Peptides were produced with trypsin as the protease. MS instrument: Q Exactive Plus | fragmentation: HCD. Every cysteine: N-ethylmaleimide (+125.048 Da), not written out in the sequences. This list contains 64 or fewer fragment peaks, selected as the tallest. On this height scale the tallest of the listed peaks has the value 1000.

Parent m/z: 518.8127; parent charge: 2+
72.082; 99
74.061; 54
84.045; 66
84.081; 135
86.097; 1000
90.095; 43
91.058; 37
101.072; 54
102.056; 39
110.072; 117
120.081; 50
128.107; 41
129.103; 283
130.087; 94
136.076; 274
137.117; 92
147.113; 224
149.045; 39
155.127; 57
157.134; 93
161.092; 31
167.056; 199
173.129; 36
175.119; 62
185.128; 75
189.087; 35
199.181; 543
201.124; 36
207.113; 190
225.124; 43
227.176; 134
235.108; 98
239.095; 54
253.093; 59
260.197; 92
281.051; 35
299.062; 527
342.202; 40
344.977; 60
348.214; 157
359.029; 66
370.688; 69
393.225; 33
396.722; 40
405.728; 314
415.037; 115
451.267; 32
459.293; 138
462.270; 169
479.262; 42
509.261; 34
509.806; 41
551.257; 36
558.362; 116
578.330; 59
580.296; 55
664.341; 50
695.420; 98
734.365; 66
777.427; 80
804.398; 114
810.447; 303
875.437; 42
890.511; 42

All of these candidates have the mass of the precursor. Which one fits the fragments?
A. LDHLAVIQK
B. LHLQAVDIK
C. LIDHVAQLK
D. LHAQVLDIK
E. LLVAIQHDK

LIDHVAQLK, listed as C. The b and y ion matches total 5 for A, 5 for B, 15 for C, 5 for D and 6 for E.

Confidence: 0.99
Peak labels:
72.082 → immonium V
84.045 → immonium Q-NH3
84.081 → immonium K-NH3
86.097 → immonium L/I
101.072 → immonium Q
110.072 → immonium H
129.103 → y(1)-H2O
130.087 → y(1)-NH3
147.113 → y(1)
199.181 → a(2)
227.176 → b(2)
253.093 → internal-DH
260.197 → y(2)
342.202 → b(3)
348.214 → y(6)++
396.722 → y(7)-H2O++
405.728 → y(7)++
451.267 → a(4)
459.293 → y(4)
462.270 → y(8)++
479.262 → b(4)
509.806 → precursor-H2O++
558.362 → y(5)
578.330 → b(5)
695.420 → y(6)
777.427 → b(7)
810.447 → y(7)
890.511 → b(8)